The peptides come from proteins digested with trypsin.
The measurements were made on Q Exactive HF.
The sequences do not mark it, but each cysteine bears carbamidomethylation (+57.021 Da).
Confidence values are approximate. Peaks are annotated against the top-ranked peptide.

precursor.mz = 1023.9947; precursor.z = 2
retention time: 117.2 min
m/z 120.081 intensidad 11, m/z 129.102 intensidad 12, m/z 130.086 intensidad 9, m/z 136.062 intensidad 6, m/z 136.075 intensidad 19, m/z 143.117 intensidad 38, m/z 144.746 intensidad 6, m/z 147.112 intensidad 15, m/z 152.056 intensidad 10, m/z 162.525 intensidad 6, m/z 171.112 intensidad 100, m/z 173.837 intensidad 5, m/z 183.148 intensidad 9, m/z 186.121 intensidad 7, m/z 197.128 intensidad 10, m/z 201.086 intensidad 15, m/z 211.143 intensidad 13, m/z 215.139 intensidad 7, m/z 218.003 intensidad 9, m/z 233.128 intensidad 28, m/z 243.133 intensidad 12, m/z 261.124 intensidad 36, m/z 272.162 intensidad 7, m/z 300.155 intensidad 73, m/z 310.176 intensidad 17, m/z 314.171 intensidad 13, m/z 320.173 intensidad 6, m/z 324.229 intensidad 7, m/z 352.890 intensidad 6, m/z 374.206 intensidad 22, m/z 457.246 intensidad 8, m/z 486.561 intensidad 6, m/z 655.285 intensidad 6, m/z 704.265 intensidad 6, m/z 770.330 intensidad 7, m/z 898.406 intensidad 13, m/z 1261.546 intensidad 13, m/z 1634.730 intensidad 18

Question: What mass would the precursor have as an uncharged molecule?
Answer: 2045.975 Da = 2 × (m/z − 1.00728).

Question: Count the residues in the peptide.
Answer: The peptide is 17 residues long.

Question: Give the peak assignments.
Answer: y1 (147.112) | y2 (310.176) | y5 (655.285) | y6 (770.330) | y7 (898.406) | y10 (1261.546) | y13 (1634.730) | b2 (171.112) | b3 (300.155) | y1-H2O (129.102) | y1-NH3 (130.086) | a2 (143.117) | a3 (272.162) | int(LP-CO) (183.148) | int(IT-H2O) (197.128) | int(AE) (201.086) | int(LP) (211.143) | int(IT) (215.139) | int(PY-CO) (233.128) | int(EL) (243.133) | int(PY) (261.124) | int(AEL) (314.171) | int(LPY) (374.206) | F immonium (120.081) | Y immonium (136.075)

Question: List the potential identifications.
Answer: VAELPYITFDKDSEEYK
Conf.: 99%

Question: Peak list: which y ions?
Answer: y1, y2, y5, y6, y7, y10 and y13.

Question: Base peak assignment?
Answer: At m/z 171.112: b2, corresponding to the first 2 residues (VA), charge 1+.

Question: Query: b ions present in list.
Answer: b2 and b3.